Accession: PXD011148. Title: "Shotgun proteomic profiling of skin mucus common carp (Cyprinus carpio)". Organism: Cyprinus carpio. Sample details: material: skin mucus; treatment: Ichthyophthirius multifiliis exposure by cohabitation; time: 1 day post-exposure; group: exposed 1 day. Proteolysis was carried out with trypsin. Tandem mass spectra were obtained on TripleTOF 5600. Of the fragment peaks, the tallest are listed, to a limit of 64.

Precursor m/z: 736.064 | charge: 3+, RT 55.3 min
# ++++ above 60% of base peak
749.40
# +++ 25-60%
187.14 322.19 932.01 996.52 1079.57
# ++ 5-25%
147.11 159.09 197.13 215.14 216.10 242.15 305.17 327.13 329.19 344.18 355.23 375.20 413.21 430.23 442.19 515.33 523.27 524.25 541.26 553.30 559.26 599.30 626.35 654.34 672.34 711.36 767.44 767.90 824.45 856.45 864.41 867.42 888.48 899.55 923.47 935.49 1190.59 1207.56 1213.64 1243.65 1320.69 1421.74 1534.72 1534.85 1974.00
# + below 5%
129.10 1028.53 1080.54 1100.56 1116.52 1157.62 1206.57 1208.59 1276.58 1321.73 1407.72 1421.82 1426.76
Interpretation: TLESQLLTLQSKDPSKDFR
Certainty: very strong
Other contenders: n/a
Mods: none; Monoisotopic mass: 2205.1641 Da; Matched intensity: 70%; Precursor neutral mass: 2205.170 Da; Order not fixed by the main ion series: T1-L2, L9-Q10, S11-K12, P14-D17, F18-R19
Peak identities:
m/z 322.19: y2
m/z 749.40: y6
m/z 375.20: y6 2+
m/z 864.41: y7
m/z 1079.57: y9
m/z 1320.69: y11
m/z 1421.74: y12
m/z 711.36: y12 2+
m/z 1534.85: y13
m/z 767.90: y13 2+
m/z 824.45: y14 2+
m/z 888.48: y15 2+
m/z 932.01: y16 2+
m/z 996.52: y17 2+
m/z 215.14: b2
m/z 344.18: b3
m/z 305.17: y2-NH3
m/z 1190.59: y10-NH3
m/z 923.47: y16-NH3 2+
m/z 1974.00: y17-H2O
m/z 197.13: b2-H2O
m/z 413.21: b4-H2O
m/z 541.26: b5-H2O
m/z 654.34: b6-H2O
m/z 767.44: b7-H2O
m/z 187.14: a2
m/z 242.15: internal QL
m/z 430.23: internal TLQS